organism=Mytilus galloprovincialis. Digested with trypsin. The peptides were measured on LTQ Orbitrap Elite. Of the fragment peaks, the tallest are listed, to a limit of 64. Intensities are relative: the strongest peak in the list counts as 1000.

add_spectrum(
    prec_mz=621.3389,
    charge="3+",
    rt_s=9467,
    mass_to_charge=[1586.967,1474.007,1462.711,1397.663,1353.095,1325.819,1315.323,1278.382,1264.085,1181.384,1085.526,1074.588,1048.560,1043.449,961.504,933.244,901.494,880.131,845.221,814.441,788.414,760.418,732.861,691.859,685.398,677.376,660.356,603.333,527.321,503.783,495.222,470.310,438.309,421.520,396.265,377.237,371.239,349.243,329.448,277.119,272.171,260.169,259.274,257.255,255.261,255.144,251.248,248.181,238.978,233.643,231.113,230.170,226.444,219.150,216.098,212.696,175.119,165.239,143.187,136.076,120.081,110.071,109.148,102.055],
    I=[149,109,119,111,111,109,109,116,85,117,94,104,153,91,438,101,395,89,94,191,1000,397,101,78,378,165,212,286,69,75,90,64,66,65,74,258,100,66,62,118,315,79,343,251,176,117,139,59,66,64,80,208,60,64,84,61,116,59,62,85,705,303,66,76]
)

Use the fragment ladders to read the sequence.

The neutral mass of the precursor (m/z 621.3389, 3+) is 1860.995 Da.

y series, read from the C-terminus, starting from water plus a proton (19.018):
y1 175.119: +156.101 = R
y2 272.171: +97.052 = P
y3 371.239: +99.068 = V
y4 470.310: +99.071 = V
y6 685.398: +215.088 = a gap that may be N + T, or Q + S (this step gives no order)
y7 814.441: +129.043 = E
y8 961.504: +147.063 = F
y9 1074.588: +113.084 = L/I
Mass difference, last y ion to MH+: 787.41 = an open gap

From a start of one proton (1.007), the b ions read from the N-terminal end:
b1 377.237: +376.230 = F with the terminal +229.16
b3 603.333: +226.096 = a gap that may be E + P (this step gives no order)
b4 660.356: +57.023 = G
b5 788.414: +128.058 = Q
b6 901.494: +113.080 = L/I
b7 1048.560: +147.066 = F

Combined: (+229.16)-F(226.096 Da)GQLFE(215.088 Da)VVPR. These steps give only the mass of each gap. Mass does not tell L from I, so L stands for either.

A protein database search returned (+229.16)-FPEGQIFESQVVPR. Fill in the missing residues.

Gap 226.096 -> PE (226.095)
Gap 215.088 -> SQ (215.091)
Its calculated mass is 1860.994 Da, and the precursor gives 1860.995.

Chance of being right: 99%
Ion assignments: 175.119: y1+, 272.171: y2+, 371.239: y3+, 470.310: y4+, 685.398: y6+, 814.441: y7+, 961.504: y8+, 1074.588: y9+, 377.237: b1+, 603.333: b3+, 660.356: b4+, 788.414: b5+, 901.494: b6+, 1048.560: b7+, 255.144: y2-NH3+, 349.243: a1+, 760.418: a5+, 216.098: SQ internal, 277.119: FE internal, 102.055: immonium E, 120.081: immonium F, 230.170: intact tag